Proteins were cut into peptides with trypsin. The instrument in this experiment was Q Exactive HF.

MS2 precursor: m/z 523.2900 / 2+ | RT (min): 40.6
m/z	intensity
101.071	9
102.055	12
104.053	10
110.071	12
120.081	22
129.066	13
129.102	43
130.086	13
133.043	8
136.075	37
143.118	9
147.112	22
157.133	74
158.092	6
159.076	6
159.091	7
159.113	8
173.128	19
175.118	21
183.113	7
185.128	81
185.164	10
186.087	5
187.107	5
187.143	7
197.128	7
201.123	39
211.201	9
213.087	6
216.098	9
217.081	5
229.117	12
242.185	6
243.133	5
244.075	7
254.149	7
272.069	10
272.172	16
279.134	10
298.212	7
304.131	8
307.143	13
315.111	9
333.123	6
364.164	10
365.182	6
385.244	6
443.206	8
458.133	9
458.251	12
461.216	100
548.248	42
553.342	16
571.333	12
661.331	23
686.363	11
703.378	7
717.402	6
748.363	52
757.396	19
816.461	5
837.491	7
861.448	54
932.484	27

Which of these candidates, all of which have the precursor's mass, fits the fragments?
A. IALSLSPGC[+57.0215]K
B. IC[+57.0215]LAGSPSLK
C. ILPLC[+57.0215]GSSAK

A fits best.

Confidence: 99%
Fragment matches: 129.102 y1-H2O, 130.086 y1-NH3, 133.043 C(cam) immonium, 147.112 y1, 157.133 a2, 173.128 LS-CO internal, 183.113 LS-H2O internal, 185.128 b2, 201.123 LS internal, 298.212 b3, 307.143 y2, 315.111 PGC[+57.0215] internal, 364.164 y3, 385.244 b4, 443.206 y4-H2O, 461.216 y4, 548.248 y5, 661.331 y6, 748.363 y7, 861.448 y8, 932.484 y9